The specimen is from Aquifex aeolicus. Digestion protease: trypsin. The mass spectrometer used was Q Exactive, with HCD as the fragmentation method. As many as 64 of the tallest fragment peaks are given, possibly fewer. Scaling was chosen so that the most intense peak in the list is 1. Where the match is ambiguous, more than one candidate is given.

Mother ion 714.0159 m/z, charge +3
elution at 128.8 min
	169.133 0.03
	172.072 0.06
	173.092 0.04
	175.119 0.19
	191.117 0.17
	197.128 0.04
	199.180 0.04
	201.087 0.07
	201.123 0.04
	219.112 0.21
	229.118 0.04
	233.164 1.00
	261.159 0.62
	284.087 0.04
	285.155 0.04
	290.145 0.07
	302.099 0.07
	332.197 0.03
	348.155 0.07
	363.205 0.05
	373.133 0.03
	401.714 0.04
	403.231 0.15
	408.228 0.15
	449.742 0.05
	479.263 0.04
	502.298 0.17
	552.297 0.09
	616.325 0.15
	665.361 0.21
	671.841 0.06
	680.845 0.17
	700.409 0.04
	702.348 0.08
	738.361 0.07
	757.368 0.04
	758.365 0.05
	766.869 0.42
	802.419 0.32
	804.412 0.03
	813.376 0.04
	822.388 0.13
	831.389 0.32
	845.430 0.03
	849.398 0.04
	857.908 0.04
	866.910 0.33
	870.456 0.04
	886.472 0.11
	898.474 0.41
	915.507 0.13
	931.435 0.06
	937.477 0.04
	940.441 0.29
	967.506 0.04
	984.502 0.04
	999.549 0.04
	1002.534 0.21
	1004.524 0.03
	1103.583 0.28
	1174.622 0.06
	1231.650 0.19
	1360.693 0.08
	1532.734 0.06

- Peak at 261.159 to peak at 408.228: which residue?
  The spacing comes out at 147.069. That corresponds to phenylalanine (F), residue mass 147.068.

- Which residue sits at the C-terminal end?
  Arginine (R)

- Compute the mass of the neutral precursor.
  Neutral mass = 3 × (m/z − 1.00728) = 2139.026 Da.

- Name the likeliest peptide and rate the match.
  FLFAEGDEGATSLHYVIDR
Confidence in the match: very strong

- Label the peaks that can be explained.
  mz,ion
173.092,int(AT)
175.119,y1
191.117,int(FA-CO)
201.087,int(AE)
201.123,int(SL)
219.112,int(FA)
229.118,int(ID)
233.164,a2
261.159,b2
284.087,int(EGD-H2O)
290.145,y2
302.099,int(EGD)
332.197,int(LFA)
348.155,int(FAE)
373.133,int(AEGD)
401.714,y6++
403.231,y3
408.228,b3
449.742,y7-NH3++
479.263,b4
502.298,y4
552.297,y9++
616.325,y11++
665.361,y5
671.841,y12-H2O++
680.845,y12++
738.361,y13++
758.365,y14-NH3++
766.869,y14++
802.419,y6
822.388,y15-H2O++
831.389,y15++
857.908,y16-H2O++
866.910,y16++
898.474,y7-NH3
915.507,y7
931.435,y17-H2O++
940.441,y17++
1002.534,y8
1103.583,y9
1174.622,y10
1231.650,y11
1360.693,y12
1532.734,y14

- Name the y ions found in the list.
  y1, y2, y3, y4, y5, y6, y7, y8, y9, y10, y11, y12, y13, y14, y15, y16 and y17.

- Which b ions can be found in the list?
  b2, b3 and b4.

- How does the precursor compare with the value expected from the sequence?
  Calculation gives m/z 714.0164, hence an error of -0.7 ppm.